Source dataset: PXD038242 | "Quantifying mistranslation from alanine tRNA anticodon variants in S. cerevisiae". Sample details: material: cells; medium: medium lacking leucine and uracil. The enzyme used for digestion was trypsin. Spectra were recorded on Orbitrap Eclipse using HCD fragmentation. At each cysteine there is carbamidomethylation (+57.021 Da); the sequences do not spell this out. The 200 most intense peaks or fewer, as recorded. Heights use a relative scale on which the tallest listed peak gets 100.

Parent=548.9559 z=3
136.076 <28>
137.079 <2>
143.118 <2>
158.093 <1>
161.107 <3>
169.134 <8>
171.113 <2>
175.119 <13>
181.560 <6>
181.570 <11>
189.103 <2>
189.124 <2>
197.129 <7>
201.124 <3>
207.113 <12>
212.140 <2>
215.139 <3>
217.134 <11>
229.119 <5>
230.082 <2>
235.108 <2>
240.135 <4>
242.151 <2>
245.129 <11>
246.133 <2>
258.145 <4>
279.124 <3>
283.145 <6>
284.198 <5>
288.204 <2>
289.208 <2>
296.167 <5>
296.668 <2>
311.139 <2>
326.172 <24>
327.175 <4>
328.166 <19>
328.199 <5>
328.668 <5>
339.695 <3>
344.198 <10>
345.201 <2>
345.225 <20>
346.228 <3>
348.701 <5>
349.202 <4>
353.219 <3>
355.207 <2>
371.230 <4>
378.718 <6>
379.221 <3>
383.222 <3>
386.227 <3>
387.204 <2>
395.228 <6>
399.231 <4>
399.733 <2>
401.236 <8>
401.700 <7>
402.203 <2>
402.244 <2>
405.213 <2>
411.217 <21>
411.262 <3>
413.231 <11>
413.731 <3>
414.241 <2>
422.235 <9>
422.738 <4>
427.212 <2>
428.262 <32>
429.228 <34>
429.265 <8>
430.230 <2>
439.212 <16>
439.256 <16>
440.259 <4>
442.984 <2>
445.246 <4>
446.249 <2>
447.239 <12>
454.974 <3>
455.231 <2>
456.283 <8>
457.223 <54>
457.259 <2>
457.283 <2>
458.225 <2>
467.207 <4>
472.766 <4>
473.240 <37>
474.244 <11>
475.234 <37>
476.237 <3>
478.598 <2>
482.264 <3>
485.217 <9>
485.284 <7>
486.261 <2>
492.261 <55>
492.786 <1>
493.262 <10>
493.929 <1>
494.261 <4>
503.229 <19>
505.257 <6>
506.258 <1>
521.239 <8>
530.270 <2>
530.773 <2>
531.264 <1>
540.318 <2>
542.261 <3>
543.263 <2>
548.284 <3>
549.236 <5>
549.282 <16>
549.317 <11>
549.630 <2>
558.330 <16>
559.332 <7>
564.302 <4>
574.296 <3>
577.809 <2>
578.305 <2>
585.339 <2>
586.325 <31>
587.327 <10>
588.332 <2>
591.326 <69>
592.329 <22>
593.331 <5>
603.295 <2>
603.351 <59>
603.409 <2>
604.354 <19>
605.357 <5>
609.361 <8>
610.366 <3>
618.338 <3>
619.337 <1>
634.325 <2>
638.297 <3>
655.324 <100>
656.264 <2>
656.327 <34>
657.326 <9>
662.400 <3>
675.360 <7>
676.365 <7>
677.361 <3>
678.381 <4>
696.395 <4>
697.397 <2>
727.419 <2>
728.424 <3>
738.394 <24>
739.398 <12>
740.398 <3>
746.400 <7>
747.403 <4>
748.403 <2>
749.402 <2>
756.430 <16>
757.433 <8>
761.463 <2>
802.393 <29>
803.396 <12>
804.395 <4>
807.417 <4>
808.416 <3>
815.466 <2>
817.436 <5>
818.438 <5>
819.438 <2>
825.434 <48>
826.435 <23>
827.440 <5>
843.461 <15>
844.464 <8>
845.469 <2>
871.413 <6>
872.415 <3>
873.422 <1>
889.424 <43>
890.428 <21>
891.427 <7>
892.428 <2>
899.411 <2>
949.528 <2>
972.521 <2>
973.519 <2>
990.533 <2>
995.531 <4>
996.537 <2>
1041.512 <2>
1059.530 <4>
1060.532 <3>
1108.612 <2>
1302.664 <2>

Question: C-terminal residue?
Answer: That is arginine (R).

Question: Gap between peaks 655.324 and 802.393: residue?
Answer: Gap 147.069: phenylalanine (F), residue mass 147.068.

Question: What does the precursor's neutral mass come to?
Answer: 1643.846 Da; that is (m/z − 1.00728) times 3.

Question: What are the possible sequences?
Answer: FPVEIK[Acetyl]SFYM[Oxidation]K[Acetyl]R
Certainty: highly likely

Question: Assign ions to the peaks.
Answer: 136.08 immonium Y | 137.08 immonium Y M+1 | 143.12 immonium K(ac) | 158.09 y1-NH3 | 169.13 internal-PV-CO | 175.12 y1 | 197.13 internal-PV | 201.12 internal-VE-CO | 207.11 internal-SF-CO | 217.13 a2 | 229.12 internal-VE | 235.11 internal-SF | 240.14 internal-K[Acetyl]S-H2O | 245.13 b2 | 246.13 b2 M+1 | 258.15 internal-K[Acetyl]S | 283.15 internal-FY-CO | 284.20 internal-IK[Acetyl] | 296.17 y4-CH4SO^2 | 296.67 y4-CH4SO^2 M+1 | 311.14 internal-FY | 326.17 internal-PVE | 327.18 internal-PVE M+1 | 328.17 y4^2 | 328.20 y2-NH3 | 328.67 y4^2 M+1 | 344.20 b3 | 345.20 b3 M+1 | 345.23 y2 | 346.23 y2 M+1 | 353.22 internal-IK[Acetyl]S-H2O | 371.23 internal-IK[Acetyl]S | 378.72 b6^2 | 379.22 b6^2 M+1 | 387.20 internal-K[Acetyl]SF-H2O | 401.70 y5^2 | 402.20 y5^2 M+1 | 405.21 internal-K[Acetyl]SF | 413.23 b7-H2O^2 | 413.73 b7-H2O^2 M+1 | 422.24 b7^2 | 422.74 b7^2 M+1 | 428.26 y3-CH4SO | 429.27 y3-CH4SO M+1 | 439.26 internal-PVEI | 440.26 internal-PVEI M+1 | 445.25 a4 | 446.25 a4 M+1 | 455.23 b4-H2O | 473.24 b4 | 474.24 b4 M+1 | 475.23 y3-NH3 | 476.24 y3-NH3 M+1 | 492.26 y3 | 493.26 y3 M+1 | 494.26 y3 M+2 | 530.27 y7^2 | 530.77 y7^2 M+1 | 558.33 a5 | 559.33 a5 M+1 | 577.81 y8-H2O^2 | 578.31 y8-H2O^2 M+1 | 586.33 b5 | 587.33 b5 M+1 | 588.33 b5 M+2 | 591.33 y4-CH4SO | 592.33 y4-CH4SO M+1 | 593.33 y4-CH4SO M+2 | 609.36 internal-PVEIK[Acetyl] | 610.37 internal-PVEIK[Acetyl] M+1 | 638.30 y4-NH3 | 655.32 y4 | 656.33 y4 M+1 | 657.33 y4 M+2 | 696.40 internal-PVEIK[Acetyl]S | 697.40 internal-PVEIK[Acetyl]S M+1 | 738.39 y5-CH4SO | 739.40 y5-CH4SO M+1 | 740.40 y5-CH4SO M+2 | 756.43 b6 | 757.43 b6 M+1 | 802.39 y5 | 803.40 y5 M+1 | 804.40 y5 M+2 | 815.47 a7 | 843.46 b7 | 844.46 b7 M+1 | 845.47 b7 M+2 | 871.41 y6-H2O | 872.42 y6-H2O M+1 | 873.42 y6-H2O M+2 | 889.42 y6 | 890.43 y6 M+1 | 891.43 y6 M+2 | 892.43 y6 M+3 | 972.52 b8-H2O | 973.52 b8-H2O M+1 | 990.53 b8 | 995.53 y7-CH4SO | 996.54 y7-CH4SO M+1 | 1041.51 y7-H2O | 1059.53 y7 | 1060.53 y7 M+1 | 1108.61 y8-CH4SO